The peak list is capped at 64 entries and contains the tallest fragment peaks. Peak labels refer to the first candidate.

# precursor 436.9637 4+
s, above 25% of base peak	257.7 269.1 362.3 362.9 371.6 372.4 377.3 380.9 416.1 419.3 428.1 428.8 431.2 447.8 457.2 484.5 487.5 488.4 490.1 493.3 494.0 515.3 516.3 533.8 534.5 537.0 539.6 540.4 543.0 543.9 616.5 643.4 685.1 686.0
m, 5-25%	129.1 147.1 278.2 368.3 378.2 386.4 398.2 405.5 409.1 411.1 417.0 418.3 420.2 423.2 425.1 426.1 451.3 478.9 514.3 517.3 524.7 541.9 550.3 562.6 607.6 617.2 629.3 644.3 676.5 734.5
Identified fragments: 147.1 = y1, 278.2 = y2, 377.3 = y3, 514.3 = y4, 629.3 = y5, 537.0 = y13³⁺, 269.1 = b2, 416.1 = b3, 515.3 = b4, 643.4 = b5, 386.4 = b6²⁺, 685.1 = b11²⁺, 457.2 = b11³⁺, 734.5 = b12²⁺, 490.1 = b12³⁺, 129.1 = y1-H2O, 398.2 = b3-H2O, 493.3 = b8²⁺ or y12³⁺, 378.2 = y3 isotope, 417.0 = b3 isotope, 516.3 = b4 isotope
Best candidate: HMFVKQVDMDHVMK
Posterior probability: 0.99
Close rivals: nothing close
Modified residues: none
Molecular formula: C76H121N21O20S3
Calculated monoisotopic mass: 1743.8259 Da
Precursor error: -0.1 ppm
Bonds covered: 11 of 13

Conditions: Conditions of this sample: run type: standard; material: synthetic tryptic peptide pool. MS instrument: Orbitrap Fusion ETD | fragmentation: CID. Fragments were measured at unit resolution, so match them within 0.5 m/z. Sample: chemically synthesised peptides.